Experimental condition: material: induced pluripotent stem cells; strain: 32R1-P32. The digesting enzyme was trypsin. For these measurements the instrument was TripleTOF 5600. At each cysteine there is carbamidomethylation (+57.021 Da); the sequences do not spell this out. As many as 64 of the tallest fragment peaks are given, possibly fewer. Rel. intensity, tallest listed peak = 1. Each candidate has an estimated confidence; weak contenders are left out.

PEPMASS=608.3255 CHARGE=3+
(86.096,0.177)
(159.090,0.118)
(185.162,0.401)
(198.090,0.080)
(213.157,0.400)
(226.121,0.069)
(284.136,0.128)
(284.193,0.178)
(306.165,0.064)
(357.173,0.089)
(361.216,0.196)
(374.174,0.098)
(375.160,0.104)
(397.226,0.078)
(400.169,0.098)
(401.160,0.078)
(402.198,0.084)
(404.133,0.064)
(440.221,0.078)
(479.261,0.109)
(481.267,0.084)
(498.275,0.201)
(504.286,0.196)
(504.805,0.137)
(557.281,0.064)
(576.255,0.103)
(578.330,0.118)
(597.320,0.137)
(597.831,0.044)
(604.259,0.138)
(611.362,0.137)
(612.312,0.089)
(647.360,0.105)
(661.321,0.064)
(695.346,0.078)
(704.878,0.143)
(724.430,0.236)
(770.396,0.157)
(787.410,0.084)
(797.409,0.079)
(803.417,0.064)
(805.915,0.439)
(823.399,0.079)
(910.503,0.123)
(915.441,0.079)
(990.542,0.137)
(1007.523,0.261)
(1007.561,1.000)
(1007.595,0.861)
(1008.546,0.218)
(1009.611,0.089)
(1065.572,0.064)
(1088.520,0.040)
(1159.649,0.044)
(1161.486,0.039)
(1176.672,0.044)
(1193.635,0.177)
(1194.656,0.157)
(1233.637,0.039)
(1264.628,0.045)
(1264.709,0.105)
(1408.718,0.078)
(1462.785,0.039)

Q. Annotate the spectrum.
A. y3 +SVR at 361.216; y4 +H at 498.275; y5 +L at 611.362; y8 +PWL at 1007.595; y8^2 at 504.286; y9 +W at 1193.635; y10 +A at 1264.709; y12^2 +GS at 704.878; y13^2 +M at 770.396; y14^2 +A at 805.915; b2 +LV at 213.157; b3 +A at 284.193; b13 at 1462.785; y8-NH3 at 990.542; y14-NH3^2 at 797.409; b4-H2O at 397.226; b7-H2O at 612.312; a2 at 185.162; WP internal at 284.136; PWLLH internal at 647.360; Imm-L/I at 86.096; Imm-W at 159.090

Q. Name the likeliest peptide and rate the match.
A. LVAMGSAWPWLLHSVR
Conf.: 0.99
Also possible: n/a

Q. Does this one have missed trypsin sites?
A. Missed cleavages: none.

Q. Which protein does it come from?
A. General transcription factor 3C polypeptide 1 (GTF3C1, Q12789), residues 1803 to 1818.

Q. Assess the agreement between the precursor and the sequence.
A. Calculated m/z: 608.3310; error: -9.1 ppm.